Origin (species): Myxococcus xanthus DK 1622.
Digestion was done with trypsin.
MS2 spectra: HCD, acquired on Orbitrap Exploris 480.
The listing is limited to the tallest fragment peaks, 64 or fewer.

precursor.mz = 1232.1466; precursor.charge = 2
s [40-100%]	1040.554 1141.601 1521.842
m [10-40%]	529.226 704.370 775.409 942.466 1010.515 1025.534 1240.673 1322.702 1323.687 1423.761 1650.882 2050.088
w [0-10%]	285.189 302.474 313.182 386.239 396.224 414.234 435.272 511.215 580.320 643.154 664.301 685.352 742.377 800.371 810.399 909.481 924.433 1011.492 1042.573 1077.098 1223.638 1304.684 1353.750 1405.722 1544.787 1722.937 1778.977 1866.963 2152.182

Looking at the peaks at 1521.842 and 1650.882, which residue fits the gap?
Observed 129.040, residue mass 129.043, matched to glutamate (E).

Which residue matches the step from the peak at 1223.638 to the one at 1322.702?
Gap: 99.064 | Match: valine (V) | Residue mass: 99.068

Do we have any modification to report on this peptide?
Negative.

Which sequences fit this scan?
AAGLTPSSGAEPALVTPPAAPGDFLR
Probability: 99%

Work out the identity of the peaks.
y3: 435.272
y6: 704.370
y7: 775.409
y10: 1040.554
y11: 1141.601
y12: 1240.673
y13: 1353.750
y15: 1521.842
y16: 1650.882
y18: 1778.977
y21: 2050.088
y21²⁺: 1025.534
b4: 313.182
b5: 414.234
b8: 685.352
b9: 742.377
b11: 942.466
b14: 1223.638
b15: 1322.702
b16: 1423.761
b5-H2O: 396.224
b7-H2O: 580.320
b11-H2O: 924.433
b15-H2O: 1304.684
b16-H2O: 1405.722
a5: 386.239
PSSGAE internal: 529.226

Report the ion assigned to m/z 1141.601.
m/z 1141.601 = y11; the last 11 residues (TPPAAPGDFLR), charge 1+.

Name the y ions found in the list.
y3, y6, y7, y10, y11, y12, y13, y15, y16, y18 and y21.

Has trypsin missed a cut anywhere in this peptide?
The peptide contains none.